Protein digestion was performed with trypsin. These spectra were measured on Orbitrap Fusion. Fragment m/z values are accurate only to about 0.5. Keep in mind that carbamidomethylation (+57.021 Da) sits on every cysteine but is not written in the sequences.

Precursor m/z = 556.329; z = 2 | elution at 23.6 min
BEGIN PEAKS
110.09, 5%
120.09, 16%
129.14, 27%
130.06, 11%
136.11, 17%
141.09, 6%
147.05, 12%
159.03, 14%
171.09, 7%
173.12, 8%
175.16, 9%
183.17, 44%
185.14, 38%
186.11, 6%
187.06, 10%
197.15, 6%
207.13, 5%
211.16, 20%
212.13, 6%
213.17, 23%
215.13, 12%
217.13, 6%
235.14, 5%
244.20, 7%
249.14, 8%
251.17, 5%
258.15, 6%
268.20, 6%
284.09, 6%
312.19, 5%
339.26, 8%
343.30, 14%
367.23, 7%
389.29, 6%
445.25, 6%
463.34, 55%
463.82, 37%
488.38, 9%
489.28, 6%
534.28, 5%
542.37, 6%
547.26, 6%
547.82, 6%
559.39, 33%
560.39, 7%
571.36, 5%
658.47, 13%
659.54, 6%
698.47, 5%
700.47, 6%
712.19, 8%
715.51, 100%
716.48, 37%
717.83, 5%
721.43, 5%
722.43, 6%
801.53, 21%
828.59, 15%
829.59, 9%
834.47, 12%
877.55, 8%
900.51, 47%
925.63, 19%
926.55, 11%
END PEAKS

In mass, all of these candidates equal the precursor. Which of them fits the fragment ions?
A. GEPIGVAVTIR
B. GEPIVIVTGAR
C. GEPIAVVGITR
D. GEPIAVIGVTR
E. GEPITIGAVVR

The answer is A.

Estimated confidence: 0.99
Assignments:
159.03: a2+
175.16: y1+
187.06: b2+
284.09: b3+
389.29: y3+
463.34: y9++
488.38: y4+
542.37: y5-NH3+
559.39: y5+
560.39: y5+ isotope
658.47: y6+
659.54: y6+ isotope
698.47: y7-NH3+
715.51: y7+
716.48: y7+ isotope
828.59: y8+
829.59: y8+ isotope
925.63: y9+
926.55: y9+ isotope